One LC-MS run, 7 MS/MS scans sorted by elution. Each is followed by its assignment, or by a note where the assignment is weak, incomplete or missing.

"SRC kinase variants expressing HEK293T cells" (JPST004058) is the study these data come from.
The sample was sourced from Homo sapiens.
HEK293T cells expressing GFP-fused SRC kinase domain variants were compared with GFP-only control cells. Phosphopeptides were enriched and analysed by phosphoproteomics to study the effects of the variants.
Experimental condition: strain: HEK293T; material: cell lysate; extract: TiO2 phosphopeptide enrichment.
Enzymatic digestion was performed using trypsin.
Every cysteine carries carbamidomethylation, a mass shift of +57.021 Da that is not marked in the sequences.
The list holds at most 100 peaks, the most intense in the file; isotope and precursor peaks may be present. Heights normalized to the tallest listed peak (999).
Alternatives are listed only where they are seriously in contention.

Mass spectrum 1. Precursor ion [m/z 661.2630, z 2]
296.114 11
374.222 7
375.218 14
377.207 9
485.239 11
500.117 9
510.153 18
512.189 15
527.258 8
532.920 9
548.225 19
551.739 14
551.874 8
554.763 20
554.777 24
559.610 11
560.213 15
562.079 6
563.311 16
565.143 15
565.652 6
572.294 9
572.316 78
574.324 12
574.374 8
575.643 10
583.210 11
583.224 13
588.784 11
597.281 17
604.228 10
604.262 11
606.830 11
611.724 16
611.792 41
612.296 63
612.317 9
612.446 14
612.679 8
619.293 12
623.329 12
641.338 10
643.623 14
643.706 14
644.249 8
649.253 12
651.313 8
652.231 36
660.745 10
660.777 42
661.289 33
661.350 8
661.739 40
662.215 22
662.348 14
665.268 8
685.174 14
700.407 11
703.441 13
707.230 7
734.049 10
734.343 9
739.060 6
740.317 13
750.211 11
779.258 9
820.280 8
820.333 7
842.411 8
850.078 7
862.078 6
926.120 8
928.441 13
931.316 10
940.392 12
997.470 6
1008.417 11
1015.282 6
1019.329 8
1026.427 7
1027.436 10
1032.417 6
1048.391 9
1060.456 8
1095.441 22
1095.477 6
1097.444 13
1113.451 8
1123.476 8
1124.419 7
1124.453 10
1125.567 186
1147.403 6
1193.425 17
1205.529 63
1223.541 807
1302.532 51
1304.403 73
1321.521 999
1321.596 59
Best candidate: KS[Phospho]SEAS[Phospho]PTAQR 55%; else KSS[Phospho]EAS[Phospho]PTAQR 35%
Localization is not certain.
Protein's organism: Homo sapiens | Neutral mass: 1320.511 Da
Marked peaks (top candidate):
  374.222 y3
  485.239 b5-H3PO4
  548.225 y10-H3PO4²⁺
  572.316 y5
  583.210 b5
  641.338 y6-H3PO4
  652.231 b6-H3PO4
  750.211 b6
  928.441 y9-H3PO4
  1008.417 y9-H2O
  1019.329 b9
  1026.427 y9
  1095.441 y10-H3PO4
  1147.403 b10
  1193.425 y10
  1321.521 parent

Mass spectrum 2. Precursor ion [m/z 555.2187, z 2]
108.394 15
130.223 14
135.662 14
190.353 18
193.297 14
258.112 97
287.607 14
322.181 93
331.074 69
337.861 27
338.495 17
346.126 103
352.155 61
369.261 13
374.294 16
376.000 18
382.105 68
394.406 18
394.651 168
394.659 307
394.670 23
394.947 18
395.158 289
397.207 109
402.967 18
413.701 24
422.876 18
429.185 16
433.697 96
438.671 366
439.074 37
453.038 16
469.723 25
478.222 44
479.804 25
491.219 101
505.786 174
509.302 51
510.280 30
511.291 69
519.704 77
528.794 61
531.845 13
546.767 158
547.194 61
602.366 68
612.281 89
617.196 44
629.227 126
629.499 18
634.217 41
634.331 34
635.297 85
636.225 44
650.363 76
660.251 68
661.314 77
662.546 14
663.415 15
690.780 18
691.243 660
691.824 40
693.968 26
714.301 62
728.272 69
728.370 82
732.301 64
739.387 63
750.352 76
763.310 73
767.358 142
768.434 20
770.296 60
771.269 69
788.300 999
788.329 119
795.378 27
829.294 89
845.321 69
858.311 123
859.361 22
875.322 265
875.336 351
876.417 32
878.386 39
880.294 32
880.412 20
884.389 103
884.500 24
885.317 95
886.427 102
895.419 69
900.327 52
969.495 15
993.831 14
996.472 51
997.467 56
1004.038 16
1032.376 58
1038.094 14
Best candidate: SFSPGSY[Phospho]ER 99%
Mods: phosphorylation on Y7 | Protein's organism: Homo sapiens | Neutral mass: 1108.423 Da
Marked peaks:
  346.126 y5²⁺
  394.651 y6²⁺
  547.194 y3
  617.196 y4-NH3
  634.217 y4
  691.243 y5
  770.296 y6-H2O
  771.269 y6-NH3
  788.300 y6
  858.311 y7-NH3
  875.336 y7

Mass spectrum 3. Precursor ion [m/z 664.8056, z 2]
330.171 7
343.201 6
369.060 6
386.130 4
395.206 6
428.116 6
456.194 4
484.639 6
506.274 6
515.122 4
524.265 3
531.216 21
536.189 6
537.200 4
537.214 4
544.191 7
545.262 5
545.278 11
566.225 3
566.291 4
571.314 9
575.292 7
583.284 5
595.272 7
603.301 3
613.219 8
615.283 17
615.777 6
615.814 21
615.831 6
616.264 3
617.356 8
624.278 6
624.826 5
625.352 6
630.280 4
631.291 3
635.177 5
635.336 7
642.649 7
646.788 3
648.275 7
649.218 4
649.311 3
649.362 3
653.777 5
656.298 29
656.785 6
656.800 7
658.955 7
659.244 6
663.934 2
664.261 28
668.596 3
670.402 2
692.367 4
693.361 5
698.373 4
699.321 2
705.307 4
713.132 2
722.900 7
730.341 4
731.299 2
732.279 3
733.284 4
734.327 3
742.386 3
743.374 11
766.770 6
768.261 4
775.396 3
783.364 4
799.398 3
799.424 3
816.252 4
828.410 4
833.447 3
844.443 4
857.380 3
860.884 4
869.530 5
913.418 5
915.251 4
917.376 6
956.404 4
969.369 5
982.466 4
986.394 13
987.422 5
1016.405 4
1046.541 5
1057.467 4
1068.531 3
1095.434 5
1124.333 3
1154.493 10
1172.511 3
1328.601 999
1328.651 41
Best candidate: RDGSDVIY[Phospho]PAR 90%
Mods: phosphorylation on Y8 | Protein's organism: Homo sapiens | Neutral mass: 1327.597 Da
Marked peaks:
  531.216 b5
  615.814 parent-H3PO4²⁺
  630.280 b6
  656.298 parent-NH3²⁺
  656.800 parent-NH3²⁺ 13C
  699.321 y5
  743.374 b7
  913.418 y7
  969.369 b8-NH3
  986.394 b8
  1057.467 y9
  1154.493 b10
  1172.511 y10
  1328.601 parent

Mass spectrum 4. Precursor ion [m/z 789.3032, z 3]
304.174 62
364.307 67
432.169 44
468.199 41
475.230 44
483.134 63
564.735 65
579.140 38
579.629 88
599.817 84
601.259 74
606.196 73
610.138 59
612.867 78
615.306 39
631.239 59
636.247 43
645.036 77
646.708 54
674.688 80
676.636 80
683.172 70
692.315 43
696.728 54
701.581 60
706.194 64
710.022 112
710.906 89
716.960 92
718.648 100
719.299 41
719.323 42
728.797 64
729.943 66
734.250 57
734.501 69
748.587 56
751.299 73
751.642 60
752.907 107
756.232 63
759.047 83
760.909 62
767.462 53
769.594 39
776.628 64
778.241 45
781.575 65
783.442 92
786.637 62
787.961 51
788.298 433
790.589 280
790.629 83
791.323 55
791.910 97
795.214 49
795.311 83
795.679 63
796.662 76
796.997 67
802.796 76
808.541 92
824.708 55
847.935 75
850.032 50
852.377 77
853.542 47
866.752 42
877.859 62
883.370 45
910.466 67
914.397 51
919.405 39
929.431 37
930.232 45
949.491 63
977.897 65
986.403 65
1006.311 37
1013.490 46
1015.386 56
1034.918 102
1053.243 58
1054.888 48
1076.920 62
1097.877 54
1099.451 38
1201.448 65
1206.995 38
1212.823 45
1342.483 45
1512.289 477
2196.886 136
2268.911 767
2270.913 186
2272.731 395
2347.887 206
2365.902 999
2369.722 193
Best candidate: S[Phospho]PMSTNSSVHTGS[Phospho]DVEQDAEK 25%; else S[Phospho]PMSTNSSVHT[Phospho]GSDVEQDAEK 15%; else S[Phospho]PMSTNSS[Phospho]VHTGSDVEQDAEK 5%; else none of these 55%
Localization is not certain.
Neutral mass: 2364.888 Da
Marked peaks (top candidate):
  483.134 b4
  719.323 y6
  791.323 y14²⁺
  2365.902 parent

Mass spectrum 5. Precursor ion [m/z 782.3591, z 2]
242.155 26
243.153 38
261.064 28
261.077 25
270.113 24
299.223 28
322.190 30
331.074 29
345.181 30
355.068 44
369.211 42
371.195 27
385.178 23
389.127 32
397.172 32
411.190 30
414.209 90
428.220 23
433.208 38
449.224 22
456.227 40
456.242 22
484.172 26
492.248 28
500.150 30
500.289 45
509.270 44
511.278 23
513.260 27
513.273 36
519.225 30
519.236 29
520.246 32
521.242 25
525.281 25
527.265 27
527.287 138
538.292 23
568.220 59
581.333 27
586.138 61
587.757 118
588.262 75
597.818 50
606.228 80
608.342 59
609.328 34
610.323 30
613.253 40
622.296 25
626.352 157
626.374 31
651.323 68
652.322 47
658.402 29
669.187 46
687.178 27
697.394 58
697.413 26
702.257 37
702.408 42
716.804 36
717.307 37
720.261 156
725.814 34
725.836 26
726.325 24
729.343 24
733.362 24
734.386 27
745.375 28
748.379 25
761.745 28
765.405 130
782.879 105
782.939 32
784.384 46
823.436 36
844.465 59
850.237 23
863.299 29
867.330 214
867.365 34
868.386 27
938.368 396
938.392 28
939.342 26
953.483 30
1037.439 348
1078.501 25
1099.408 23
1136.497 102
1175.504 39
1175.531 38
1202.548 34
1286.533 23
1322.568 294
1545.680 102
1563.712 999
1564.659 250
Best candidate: LQGEVVAFDY[Phospho]QSK 99%
Mods: phosphorylation on Y10 | Protein's organism: Homo sapiens | Neutral mass: 1562.704 Da
Marked peaks:
  242.155 b2
  345.181 y3-NH3
  411.190 b4-NH3
  428.220 b4
  433.208 int VAFD
  509.270 b5-H2O
  519.225 y8²⁺
  527.287 b5
  608.342 b6-H2O
  609.328 b6-NH3
  626.352 b6
  697.394 b7
  702.257 y5-H2O
  716.804 y12-H2O²⁺
  717.307 y12-NH3²⁺
  720.261 y5
  725.814 y12²⁺
  733.362 parent-H3PO4²⁺
  844.465 b8
  867.330 y6
  938.368 y7
  1037.439 y8
  1136.497 y9
  1322.568 y11
  1563.712 parent

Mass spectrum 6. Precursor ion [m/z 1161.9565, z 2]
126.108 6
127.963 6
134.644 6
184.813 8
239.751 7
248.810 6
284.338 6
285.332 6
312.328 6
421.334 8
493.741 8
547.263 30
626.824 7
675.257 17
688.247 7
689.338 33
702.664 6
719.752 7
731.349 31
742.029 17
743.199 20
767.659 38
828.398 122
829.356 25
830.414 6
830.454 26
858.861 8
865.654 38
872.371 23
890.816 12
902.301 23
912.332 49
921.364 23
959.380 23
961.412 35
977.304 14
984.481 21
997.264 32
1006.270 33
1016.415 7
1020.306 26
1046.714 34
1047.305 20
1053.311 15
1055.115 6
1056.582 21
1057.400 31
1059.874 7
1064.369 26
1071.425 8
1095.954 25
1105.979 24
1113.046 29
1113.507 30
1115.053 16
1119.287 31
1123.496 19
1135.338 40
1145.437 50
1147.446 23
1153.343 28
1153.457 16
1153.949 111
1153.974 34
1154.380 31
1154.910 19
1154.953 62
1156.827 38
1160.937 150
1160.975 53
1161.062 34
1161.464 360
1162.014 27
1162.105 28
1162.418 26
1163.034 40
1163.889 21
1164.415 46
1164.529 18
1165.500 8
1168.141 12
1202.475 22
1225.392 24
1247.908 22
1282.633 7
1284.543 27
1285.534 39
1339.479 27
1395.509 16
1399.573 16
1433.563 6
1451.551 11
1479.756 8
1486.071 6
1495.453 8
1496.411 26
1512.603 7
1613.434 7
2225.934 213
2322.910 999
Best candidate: AENNSEVGAS[Phospho]GY[Phospho]GVPGPTWDR 90%
Mods: phosphorylation on S10 and phosphorylation on Y12 | Protein's organism: Homo sapiens | Neutral mass: 2321.898 Da
Marked peaks:
  731.349 y6
  828.398 y7
  872.371 b9
  984.481 y9
  1153.457 parent-NH3²⁺
  1284.543 y11
  1451.551 y12
  2322.910 parent

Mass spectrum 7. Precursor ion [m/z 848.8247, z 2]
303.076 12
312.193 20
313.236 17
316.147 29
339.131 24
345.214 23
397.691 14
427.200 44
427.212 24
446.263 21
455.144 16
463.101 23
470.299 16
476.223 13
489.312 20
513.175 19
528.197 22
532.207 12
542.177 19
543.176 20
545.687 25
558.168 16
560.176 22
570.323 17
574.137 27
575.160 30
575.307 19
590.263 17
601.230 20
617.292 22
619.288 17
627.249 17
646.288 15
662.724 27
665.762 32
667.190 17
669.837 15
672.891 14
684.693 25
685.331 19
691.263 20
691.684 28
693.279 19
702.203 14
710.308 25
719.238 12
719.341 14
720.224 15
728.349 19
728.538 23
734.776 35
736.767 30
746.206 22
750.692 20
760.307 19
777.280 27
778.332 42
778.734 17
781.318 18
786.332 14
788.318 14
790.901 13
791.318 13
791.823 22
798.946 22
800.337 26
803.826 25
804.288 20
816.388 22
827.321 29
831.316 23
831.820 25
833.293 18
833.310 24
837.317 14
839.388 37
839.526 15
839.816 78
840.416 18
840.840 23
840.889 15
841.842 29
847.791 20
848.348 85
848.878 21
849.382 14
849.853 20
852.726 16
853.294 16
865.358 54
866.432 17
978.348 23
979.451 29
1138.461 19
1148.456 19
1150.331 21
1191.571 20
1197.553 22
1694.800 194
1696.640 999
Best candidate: DLSY[Phospho]CLSGMYDHR 90%
Mods: phosphorylation on Y4 | Protein's organism: Homo sapiens | Neutral mass: 1695.635 Da
Marked peaks:
  316.147 b3
  427.200 y3
  590.263 y4
  691.263 y10²⁺
  734.776 y11²⁺
  760.307 y6-H2O
  778.332 y6
  791.318 y12²⁺
  791.823 y12²⁺ 13C
  839.816 parent-H2O²⁺
  865.358 y7
  1138.461 y9
  1696.640 parent